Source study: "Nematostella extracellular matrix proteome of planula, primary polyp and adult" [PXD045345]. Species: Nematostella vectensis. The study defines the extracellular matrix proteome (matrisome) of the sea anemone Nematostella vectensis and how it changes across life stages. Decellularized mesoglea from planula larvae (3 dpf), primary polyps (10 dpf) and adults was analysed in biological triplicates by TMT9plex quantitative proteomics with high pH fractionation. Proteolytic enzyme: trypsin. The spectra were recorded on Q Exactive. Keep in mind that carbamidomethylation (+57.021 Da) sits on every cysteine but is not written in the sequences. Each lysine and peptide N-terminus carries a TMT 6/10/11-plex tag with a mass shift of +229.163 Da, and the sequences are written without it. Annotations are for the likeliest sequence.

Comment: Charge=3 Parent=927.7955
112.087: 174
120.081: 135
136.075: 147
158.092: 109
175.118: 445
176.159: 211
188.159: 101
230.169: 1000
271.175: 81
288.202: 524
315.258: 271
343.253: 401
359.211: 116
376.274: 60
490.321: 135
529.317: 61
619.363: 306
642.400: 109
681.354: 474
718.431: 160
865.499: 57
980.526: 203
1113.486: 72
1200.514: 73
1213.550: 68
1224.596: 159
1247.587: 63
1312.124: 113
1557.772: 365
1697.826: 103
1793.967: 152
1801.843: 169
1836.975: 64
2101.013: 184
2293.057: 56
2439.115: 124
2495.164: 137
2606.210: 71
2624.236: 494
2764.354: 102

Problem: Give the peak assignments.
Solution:
175.118,y1
288.202,y2
681.354,y5
1113.486,y9
1200.514,y10
1557.772,y11
1801.843,y13
2439.115,y18
343.253,b1
490.321,b2
619.363,b3
718.431,b4
865.499,b5
980.526,b6
1224.596,b8
2101.013,b14
1247.587,b17 2+
158.092,y1-NH3
271.175,y2-NH3
315.258,a1
112.087,imm. R-NH3
120.081,imm. F
136.075,imm. Y
230.169,tag ion

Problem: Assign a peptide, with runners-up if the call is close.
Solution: IFQ[+0.9840]VFDEDKSGEMDTYELR [99%]

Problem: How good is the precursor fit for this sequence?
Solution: The computed m/z is 927.7946; the error is therefore +0.9 ppm.